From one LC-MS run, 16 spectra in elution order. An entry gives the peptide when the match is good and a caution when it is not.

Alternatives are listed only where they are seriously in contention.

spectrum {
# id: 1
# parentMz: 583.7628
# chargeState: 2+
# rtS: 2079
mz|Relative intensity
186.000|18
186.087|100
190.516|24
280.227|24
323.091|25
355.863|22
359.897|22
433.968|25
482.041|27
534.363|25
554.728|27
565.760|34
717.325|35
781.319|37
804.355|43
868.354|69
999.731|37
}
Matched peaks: 186.087 b2; 717.325 y6-CH4SO; 781.319 y6; 804.355 y7-CH4SO; 868.354 y7
Peptide candidates: {"GQISPEM[+15.9949]M[+15.9949]NK": "strong, 90%"}
Formula: C46H79N13O18S2
Cleavages seen: 3 of 9
Protein match: Replicative DNA helicase (dnaB, Q8KFW5)
Observed mass: 1165.511 Da

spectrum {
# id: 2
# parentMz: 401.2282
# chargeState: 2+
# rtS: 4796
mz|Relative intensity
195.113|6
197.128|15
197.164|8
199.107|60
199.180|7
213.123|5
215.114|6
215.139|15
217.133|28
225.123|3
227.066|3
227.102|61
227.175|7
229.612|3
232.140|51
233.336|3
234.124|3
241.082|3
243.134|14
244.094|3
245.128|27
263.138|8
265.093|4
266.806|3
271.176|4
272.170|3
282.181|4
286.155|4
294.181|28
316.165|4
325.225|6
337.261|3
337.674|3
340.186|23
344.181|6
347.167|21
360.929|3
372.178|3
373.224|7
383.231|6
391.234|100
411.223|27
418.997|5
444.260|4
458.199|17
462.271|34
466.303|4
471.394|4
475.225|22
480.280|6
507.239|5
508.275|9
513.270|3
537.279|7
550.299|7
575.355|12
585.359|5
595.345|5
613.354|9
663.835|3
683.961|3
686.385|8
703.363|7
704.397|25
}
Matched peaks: 199.107 a2; 215.139 int. EI-CO; 217.133 int. PF-CO; 225.123 int. EI-H2O; 227.102 b2; 243.134 int. EI; 245.128 int. PF; 282.181 int. IAP; 294.181 y2; 316.165 int. APF; 340.186 b3; 373.224 y3-H2O; 383.231 a4; 391.234 y3; 411.223 b4; 444.260 y4-H2O; 462.271 y4; 480.280 a5; 508.275 b5; 575.355 y5; 686.385 y6-H2O; 704.397 y6
Peptide candidates: {"PEIAPFK": "very strong, 99%"}
Formula: C39H60N8O10
Cleavages seen: 5 of 6
Protein match: DUF1015 domain-containing protein (CT0137, Q8KG31)
Observed mass: 800.442 Da

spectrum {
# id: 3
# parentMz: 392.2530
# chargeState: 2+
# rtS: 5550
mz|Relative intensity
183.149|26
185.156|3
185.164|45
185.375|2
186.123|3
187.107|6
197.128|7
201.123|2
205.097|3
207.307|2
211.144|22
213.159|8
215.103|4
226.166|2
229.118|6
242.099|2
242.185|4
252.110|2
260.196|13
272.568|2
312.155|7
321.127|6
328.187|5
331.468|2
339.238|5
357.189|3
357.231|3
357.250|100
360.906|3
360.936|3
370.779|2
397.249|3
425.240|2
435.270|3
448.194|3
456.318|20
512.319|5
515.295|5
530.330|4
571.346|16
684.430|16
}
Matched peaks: 183.149 int. PL-CO; 185.164 a2; 187.107 int. DV-CO; 197.128 int. VP; 201.123 int. LD-CO; 211.144 int. PL; 213.159 b2; 215.103 int. DV; 229.118 int. LD; 242.185 y2-H2O; 260.196 y2; 312.155 int. DVP; 328.187 b3; 339.238 y3-H2O; 357.250 y3; 425.240 int. LDVP; 456.318 y4; 571.346 y5; 684.430 y6
Peptide candidates: {"VLDVPLK": "very strong, 99%"}
Formula: C37H66N8O10
Cleavages seen: 5 of 6
Protein match: DNA polymerase III subunit alpha (dnaE, Q8KE50)
Observed mass: 782.491 Da

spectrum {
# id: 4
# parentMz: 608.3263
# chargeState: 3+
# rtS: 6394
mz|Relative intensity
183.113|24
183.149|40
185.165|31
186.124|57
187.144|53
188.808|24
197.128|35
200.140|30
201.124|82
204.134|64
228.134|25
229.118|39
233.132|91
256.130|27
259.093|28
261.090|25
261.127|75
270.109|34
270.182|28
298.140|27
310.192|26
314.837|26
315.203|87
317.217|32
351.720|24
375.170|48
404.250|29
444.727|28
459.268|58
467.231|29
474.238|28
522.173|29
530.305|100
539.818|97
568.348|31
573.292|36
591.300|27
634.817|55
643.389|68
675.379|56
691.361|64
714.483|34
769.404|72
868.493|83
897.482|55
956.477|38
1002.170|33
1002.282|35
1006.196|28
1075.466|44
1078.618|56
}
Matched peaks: 197.128 b2-CH4SO; 200.140 y2-H2O; 201.124 y2-NH3; 233.132 a2; 261.127 b2; 270.109 int. GDP; 315.203 y3; 375.170 b3; 474.238 b4; 539.818 y11^2+; 568.348 y6; 675.379 y14^2+; 868.493 y9; 1078.618 y11
Peptide candidates: {"M[+15.9949]LNVVGDPIDGKGPVPAK": "strong, 90%"}
Formula: C80H135N21O25S
Cleavages seen: 7 of 17
Protein match: ATP synthase subunit beta 2 (atpD2, Q8KAC9)
Observed mass: 1821.957 Da

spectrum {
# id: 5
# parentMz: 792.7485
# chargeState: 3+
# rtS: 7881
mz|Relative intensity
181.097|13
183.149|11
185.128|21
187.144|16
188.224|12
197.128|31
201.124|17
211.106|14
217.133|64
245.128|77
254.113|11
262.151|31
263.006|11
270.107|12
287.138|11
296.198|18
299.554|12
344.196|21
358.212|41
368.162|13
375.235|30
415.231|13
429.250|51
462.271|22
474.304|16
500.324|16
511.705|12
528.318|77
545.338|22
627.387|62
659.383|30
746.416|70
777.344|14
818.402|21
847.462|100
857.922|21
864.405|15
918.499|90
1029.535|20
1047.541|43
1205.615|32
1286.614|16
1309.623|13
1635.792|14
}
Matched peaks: 185.128 int. IA; 197.128 b2; 201.124 int. IS; 245.128 y2-NH3; 262.151 y2; 344.196 b3; 358.212 y3-NH3; 375.235 y3; 415.231 y8-H2O^2+; 429.250 int. PFIA; 474.304 y4; 500.324 a5; 528.318 b5; 545.338 y5; 627.387 b6; 659.383 y6; 746.416 y7; 818.402 y17-NH3^2+; 847.462 y8; 918.499 y9; 1029.535 y10-H2O; 1047.541 y10; 1205.615 y12; 1635.792 y17-NH3
Peptide candidates: {"VPFIAVPTTSGTGTEATSNAVISR": "very strong, 99%"}
Formula: C103H170N28O36
Cleavages seen: 14 of 23
Protein match: Alcohol dehydrogenase, iron-containing (CT0951, Q8KDU3)
Observed mass: 2375.224 Da

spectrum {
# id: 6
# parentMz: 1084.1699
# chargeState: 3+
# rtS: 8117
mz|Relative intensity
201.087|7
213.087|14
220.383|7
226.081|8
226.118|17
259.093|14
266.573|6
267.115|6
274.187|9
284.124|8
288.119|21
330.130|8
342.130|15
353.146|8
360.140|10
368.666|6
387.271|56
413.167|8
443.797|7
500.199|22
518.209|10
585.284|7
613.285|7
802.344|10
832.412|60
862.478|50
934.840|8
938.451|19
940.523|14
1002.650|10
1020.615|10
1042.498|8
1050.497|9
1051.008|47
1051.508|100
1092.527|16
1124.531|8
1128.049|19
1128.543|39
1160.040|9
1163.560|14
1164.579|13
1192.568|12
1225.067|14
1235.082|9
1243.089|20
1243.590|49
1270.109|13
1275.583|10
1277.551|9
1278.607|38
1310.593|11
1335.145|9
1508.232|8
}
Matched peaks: 274.187 y2; 284.124 int. PDA; 288.119 b3; 330.130 int. AEE; 342.130 int. EET-H2O; 360.140 int. EET; 387.271 y3; 500.199 b5-H2O; 518.209 b5; 613.285 b6-H2O; 832.412 y15^2+; 862.478 y8; 938.451 y17^2+; 1042.498 y19-NH3^2+; 1051.008 y19^2+; 1051.508 y19^2+ M+1; 1092.527 y20-CH4SO^2+; 1124.531 y20^2+; 1128.049 y21-CH4SO^2+; 1128.543 y21-CH4SO^2+ M+1; 1160.040 y21^2+; 1163.560 y11
Peptide candidates: {"SAEETIATEAM[+15.9949]PQPDASWRGEDAAAFDLVR": "strong, 90%"}
Formula: C138H212N38O51S
Cleavages seen: 11 of 29
Protein match: Valine--tRNA ligase (valS, Q8KC74)
Observed mass: 3249.488 Da

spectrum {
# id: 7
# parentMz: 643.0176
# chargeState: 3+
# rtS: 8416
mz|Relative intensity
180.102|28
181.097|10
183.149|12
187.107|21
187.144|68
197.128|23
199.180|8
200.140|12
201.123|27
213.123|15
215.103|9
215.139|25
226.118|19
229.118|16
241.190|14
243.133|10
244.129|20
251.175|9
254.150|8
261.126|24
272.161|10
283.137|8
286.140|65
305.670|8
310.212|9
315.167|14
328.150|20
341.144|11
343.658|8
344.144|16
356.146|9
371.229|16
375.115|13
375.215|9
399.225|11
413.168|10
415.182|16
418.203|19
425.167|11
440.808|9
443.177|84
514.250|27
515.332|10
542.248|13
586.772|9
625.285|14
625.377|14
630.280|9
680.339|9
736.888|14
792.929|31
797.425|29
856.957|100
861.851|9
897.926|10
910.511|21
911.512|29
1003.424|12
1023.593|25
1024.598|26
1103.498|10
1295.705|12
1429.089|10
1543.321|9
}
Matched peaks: 181.097 y3^2+; 187.144 a2; 197.128 b2-H2O; 215.139 b2; 254.150 b3-H2O; 272.161 b3; 418.203 y4; 630.280 y6; 792.929 y15^2+; 856.957 y17^2+; 1103.498 y11
Peptide candidates: {"TLGALLVRPASAFPDGEGR": "strong, 90%"}
Formula: C85H139N25O26
Cleavages seen: 7 of 18
Protein match: Thioredoxin (CT1215, Q8KD40)
Observed mass: 1926.031 Da

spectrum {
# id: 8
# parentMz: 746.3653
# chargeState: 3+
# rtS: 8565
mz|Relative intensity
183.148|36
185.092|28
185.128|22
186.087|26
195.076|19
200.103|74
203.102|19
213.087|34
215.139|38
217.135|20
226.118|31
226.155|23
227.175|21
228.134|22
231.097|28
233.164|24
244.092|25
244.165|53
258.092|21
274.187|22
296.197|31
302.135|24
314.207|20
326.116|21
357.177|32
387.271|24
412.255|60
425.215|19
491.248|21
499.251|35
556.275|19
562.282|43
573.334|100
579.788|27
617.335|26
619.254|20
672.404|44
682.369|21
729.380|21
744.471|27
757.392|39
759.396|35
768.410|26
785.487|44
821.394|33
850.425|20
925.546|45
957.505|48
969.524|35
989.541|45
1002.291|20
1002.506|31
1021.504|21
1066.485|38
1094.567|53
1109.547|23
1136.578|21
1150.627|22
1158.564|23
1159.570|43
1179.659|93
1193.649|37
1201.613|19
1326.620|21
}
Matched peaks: 203.102 a2; 213.087 b2-H2O; 231.097 b2; 579.788 y10^2+; 617.335 y5; 757.392 y7-CH4SO; 759.396 y13^2+; 821.394 y7; 957.505 y9-CH4SO; 1021.504 y9; 1094.567 y10-CH4SO; 1158.564 y10
Peptide candidates: {"ETMGSVDFIVHSIGM[+15.9949]SQNIR": "strong, 90%"}
Formula: C94H153N27O32S2
Cleavages seen: 6 of 19
Protein match: Enoyl-[acyl-carrier-protein] reductase [NADH] (fabI, Q8KFH6)
Observed mass: 2236.074 Da
Apparently also in the isolation window: AGAIPITIDLDPAPK [z=2] - 200.103 b3; 244.165 y2; 412.255 y4; 969.524 y9; 1179.659 y11

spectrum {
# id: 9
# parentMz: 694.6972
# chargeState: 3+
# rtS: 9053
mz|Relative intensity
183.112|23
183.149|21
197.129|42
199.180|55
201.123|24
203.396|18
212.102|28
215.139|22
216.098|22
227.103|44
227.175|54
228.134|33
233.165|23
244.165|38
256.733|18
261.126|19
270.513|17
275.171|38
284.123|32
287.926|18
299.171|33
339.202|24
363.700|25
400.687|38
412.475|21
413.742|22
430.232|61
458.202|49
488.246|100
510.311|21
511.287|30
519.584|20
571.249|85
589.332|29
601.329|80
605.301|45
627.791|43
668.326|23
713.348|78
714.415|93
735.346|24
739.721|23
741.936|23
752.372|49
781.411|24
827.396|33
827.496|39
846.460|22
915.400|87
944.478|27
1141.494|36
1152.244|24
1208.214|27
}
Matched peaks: 199.180 a2; 227.175 b2; 430.232 y4; 713.348 y7; 781.411 b6; 827.396 y8; 944.478 b7
Peptide candidates: {"IIYYEVYVVINPGEPGEK": "strong, 90%"}
Formula: C99H148N20O29
Cleavages seen: 6 of 17
Protein match: DNA-directed RNA polymerase subunit beta' (rpoC, Q8KG14)
Observed mass: 2081.070 Da
Apparently also in the isolation window: DRYHLDDPELLLLPTDR [z=3] - 488.246 y4; 601.329 y5; 714.415 y6; 827.496 y7; 915.400 b7; 1141.494 b9

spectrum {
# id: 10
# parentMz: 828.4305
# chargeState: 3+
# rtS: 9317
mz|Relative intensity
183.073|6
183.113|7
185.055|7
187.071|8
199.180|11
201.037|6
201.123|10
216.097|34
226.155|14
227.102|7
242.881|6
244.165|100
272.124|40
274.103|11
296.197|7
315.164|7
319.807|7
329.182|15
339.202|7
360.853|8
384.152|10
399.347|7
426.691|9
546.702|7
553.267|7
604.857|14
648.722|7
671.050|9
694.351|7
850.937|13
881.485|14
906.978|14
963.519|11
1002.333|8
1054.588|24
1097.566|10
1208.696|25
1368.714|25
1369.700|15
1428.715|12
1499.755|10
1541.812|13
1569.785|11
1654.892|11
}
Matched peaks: 226.155 y2-H2O; 244.165 y2; 272.124 b3; 274.103 int. DAS; 329.182 int. SQI; 906.978 y16^2+; 963.519 y17^2+; 1054.588 y9; 1097.566 b11-H2O; 1368.714 y12; 1499.755 y13
Peptide candidates: {"GVDASQIISLMGQEPERIESVPK": "strong, 90%"}
Formula: C106H179N29O37S
Cleavages seen: 7 of 22
Protein match: ATPase AAA-type core domain-containing protein (CT0993, Q8KDQ2)
Observed mass: 2482.270 Da

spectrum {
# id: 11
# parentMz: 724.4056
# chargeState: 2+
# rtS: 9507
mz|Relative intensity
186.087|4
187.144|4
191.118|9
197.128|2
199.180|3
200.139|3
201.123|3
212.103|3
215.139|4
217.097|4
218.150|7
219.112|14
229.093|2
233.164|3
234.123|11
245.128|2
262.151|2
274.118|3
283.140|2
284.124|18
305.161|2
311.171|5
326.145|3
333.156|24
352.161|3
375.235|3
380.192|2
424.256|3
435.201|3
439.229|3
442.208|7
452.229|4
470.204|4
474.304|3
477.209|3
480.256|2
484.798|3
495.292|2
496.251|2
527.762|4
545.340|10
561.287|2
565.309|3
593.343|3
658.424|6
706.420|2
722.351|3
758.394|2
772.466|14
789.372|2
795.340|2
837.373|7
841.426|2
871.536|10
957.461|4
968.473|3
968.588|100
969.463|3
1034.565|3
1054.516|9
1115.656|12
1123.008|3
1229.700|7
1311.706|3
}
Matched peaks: 186.087 int. AN; 191.118 a2; 197.128 int. PV; 201.123 int. LS; 219.112 b2; 245.128 y2-NH3; 262.151 y2; 305.161 a3; 311.171 int. PVN; 333.156 b3; 375.235 y3; 424.256 int. PVNI; 474.304 y4; 484.798 y9^2+; 495.292 int. PVNIA; 545.340 y5; 658.424 y6; 772.466 y7; 871.536 y8; 968.588 y9; 1115.656 y10; 1229.700 y11
Peptide candidates: {"FANFPVNIAVLSR": "very strong, 99%"}
Formula: C68H106N18O17
Cleavages seen: 10 of 12
Protein match: Transcription-repair-coupling factor (mfd, Q8KEN4)
Observed mass: 1446.797 Da

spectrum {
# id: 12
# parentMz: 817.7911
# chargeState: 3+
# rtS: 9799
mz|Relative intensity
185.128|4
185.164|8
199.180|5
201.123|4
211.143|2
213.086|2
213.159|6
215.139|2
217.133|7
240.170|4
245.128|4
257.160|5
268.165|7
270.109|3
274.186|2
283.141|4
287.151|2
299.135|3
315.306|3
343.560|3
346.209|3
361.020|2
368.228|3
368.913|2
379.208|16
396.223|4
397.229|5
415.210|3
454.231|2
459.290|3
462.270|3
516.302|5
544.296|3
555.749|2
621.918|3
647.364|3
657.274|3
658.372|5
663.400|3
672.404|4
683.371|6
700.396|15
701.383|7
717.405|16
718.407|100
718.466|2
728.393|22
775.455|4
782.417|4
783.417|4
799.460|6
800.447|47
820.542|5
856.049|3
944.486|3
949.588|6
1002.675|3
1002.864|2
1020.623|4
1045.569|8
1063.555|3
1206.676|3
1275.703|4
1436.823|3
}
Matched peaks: 185.164 a2; 213.159 b2; 257.160 y2-H2O; 346.209 y3; 459.290 y4; 647.364 b13^2+; 728.393 y7; 820.542 b8; 949.588 b9; 1020.623 b10; 1045.569 y10; 1063.555 y21^2+; 1206.676 b12; 1275.703 b13-H2O
Peptide candidates: {"IVLARPAVEAGESLGFLPGDLAQK": "strong, 90%"}
Formula: C111H183N29O33
Cleavages seen: 11 of 23
Protein match: PhoH-like protein (CT1259, Q8KCZ8)
Observed mass: 2450.351 Da

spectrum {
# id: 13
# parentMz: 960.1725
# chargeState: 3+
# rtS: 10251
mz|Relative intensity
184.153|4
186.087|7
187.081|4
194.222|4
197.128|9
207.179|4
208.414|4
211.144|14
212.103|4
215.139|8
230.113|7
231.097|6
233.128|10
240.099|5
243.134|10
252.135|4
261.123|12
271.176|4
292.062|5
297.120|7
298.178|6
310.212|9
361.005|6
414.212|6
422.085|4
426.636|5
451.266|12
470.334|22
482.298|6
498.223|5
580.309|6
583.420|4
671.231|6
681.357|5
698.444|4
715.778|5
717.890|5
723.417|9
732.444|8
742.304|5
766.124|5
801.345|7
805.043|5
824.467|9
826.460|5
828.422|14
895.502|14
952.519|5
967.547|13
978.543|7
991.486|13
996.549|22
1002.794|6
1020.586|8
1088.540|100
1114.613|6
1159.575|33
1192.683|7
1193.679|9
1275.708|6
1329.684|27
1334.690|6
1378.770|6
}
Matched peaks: 186.087 int. QG; 197.128 int. PV; 211.144 int. PL; 212.103 int. TQ-H2O; 230.113 int. TQ; 231.097 int. TE; 233.128 int. PY-CO; 252.135 b3-H2O; 261.123 int. PY; 271.176 y2-NH3; 298.178 int. TPV; 310.212 int. PLV; 414.212 int. LHY; 451.266 y3; 482.298 b5; 580.309 y4; 681.357 y5; 723.417 int. PLVLHY; 732.444 b7; 801.345 int. PYFTEY; 828.422 y6; 895.502 b8; 978.543 b9-H2O; 991.486 y7; 996.549 b9; 1088.540 y8; 1159.575 y9; 1275.708 b12-H2O; 1329.684 y11
Peptide candidates: {"ATPLVLHYTPVTQQGLAPYFTEYIR": "very strong, 99%"}
Formula: C136H204N32O37
Cleavages seen: 12 of 24
Protein match: Penicillin-binding protein 1 (ponA, Q8KFZ4)
Observed mass: 2877.496 Da
Apparently also in the isolation window: ELLTEYGFPGDDIPIIK [z=2] - 243.134 b2; 470.334 y4; 583.420 y5; 698.444 y6; 967.547 y9; 1114.613 y10; 1334.690 y12

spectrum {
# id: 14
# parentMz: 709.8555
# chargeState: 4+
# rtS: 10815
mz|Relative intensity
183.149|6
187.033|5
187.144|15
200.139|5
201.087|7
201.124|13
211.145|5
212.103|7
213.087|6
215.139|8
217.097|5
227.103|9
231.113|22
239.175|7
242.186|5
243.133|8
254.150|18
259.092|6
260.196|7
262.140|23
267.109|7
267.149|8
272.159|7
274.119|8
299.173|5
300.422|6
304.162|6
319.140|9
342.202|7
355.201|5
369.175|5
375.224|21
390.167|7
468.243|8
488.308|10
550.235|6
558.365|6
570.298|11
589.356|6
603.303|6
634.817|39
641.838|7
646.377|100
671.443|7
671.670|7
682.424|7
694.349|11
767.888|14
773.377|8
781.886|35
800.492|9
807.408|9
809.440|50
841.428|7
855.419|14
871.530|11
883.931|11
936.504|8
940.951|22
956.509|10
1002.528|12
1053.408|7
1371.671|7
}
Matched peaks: 187.144 int. TL-CO; 201.087 int. AE; 215.139 int. TL; 242.186 b2; 243.133 int. IE; 254.150 int. GTL-H2O; 262.140 y2; 267.109 int. EH; 272.159 int. GTL; 319.140 int. NGF; 342.202 int. LLD; 375.224 y3; 488.308 y4; 570.298 b10^2+; 589.356 y5; 634.817 b11^2+; 646.377 y6; 773.377 b13-NH3^2+; 781.886 b13^2+; 809.440 y7; 855.419 b14^2+; 883.931 b15^2+; 940.951 b16^2+; 956.509 y8; 1002.528 b9
Peptide candidates: {"KIAENGFIEHEFFFGNFYGTLLDK": "very strong, 99%"}
Formula: C136H190N30O37
Cleavages seen: 14 of 23
Protein match: Guanylate kinase (gmk, Q8KFS5)
Observed mass: 2835.393 Da

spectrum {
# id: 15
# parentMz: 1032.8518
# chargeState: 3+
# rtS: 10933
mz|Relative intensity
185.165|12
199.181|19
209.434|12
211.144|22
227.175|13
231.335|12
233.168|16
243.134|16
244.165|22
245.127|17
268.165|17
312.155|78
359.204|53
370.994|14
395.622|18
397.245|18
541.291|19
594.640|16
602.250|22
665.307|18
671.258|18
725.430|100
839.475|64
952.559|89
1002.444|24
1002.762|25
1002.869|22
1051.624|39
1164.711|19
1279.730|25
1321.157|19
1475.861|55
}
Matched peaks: 199.181 a2; 211.144 int. LP; 227.175 b2; 243.134 int. IE; 245.127 y2-NH3; 268.165 int. PLG; 312.155 int. PVD; 359.204 y3; 602.250 int. PIEDM[+15.9949]; 725.430 y7; 839.475 y8; 952.559 y9; 1051.624 y10; 1164.711 y11; 1279.730 y12; 1475.861 y14
Peptide candidates: {"ILPIEDM[+15.9949]PFM[+15.9949]EDGTPVDIVLNPLGVPSR": "strong, 90%"}
Formula: C138H222N32O44S2
Cleavages seen: 9 of 27
Protein match: DNA-directed RNA polymerase subunit beta (rpoB, Q8KG15)
Observed mass: 3095.534 Da

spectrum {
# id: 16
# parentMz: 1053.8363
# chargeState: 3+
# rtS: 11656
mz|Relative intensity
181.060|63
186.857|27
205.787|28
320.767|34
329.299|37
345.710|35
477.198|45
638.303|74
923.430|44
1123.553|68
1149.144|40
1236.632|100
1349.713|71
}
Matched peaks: 477.198 int. PTYD; 638.303 y4; 923.430 y7; 1123.553 y9; 1236.632 y10; 1349.713 y11
Peptide candidates: {"NM[+15.9949]FDEVAPTYDFLNHLLSLGIDNYWR": "weak, 60%"}
Observed mass: 3158.487 Da

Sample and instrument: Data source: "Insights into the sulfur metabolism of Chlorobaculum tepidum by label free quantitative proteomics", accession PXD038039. The material is from Chlorobaculum tepidum TLS. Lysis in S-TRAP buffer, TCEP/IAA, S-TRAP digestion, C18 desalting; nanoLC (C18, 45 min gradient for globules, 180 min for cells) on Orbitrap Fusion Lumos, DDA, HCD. Recorded for this sample: material: whole cell lysate; time: 40 hours post incubation. The digesting enzyme was trypsin. Fragmentation used: HCD.